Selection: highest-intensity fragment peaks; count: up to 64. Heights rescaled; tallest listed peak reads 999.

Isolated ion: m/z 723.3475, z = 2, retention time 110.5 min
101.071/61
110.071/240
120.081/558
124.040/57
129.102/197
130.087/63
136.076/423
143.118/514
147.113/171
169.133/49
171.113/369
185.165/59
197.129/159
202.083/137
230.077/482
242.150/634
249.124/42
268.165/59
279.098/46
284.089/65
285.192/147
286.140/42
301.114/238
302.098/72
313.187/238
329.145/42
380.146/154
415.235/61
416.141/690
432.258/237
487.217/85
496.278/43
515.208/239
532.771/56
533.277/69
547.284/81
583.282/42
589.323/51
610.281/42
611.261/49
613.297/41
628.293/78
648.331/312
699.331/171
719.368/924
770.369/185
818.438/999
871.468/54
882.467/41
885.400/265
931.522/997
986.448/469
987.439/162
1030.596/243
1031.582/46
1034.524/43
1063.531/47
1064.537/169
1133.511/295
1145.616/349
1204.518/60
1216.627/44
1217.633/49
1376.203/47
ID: GLAAFTN(+0.98)ASTNSYK (firm)
Modified residues: deamidation on N7; Calculated mass: 1444.6834 Da; Intensity explained: 36%; Species: Helicobacter pylori; Measured neutral mass: 1444.680 Da; Order taken from the database: G1-L2, S9-Y13
Annotation: immonium F 120.081; y1-H2O 129.102; y1-NH3 130.087; immonium Y 136.076; a2 143.118; y1 147.113; b2 171.113; b3 242.150; a4 285.192; b4 313.187; y6 699.331; y7 770.369; y8 885.400; y9 986.448; y10 1133.511

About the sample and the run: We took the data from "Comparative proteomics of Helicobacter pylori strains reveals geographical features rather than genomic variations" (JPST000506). The sample: organism: Helicobacter pylori. The sample was digested using trypsin.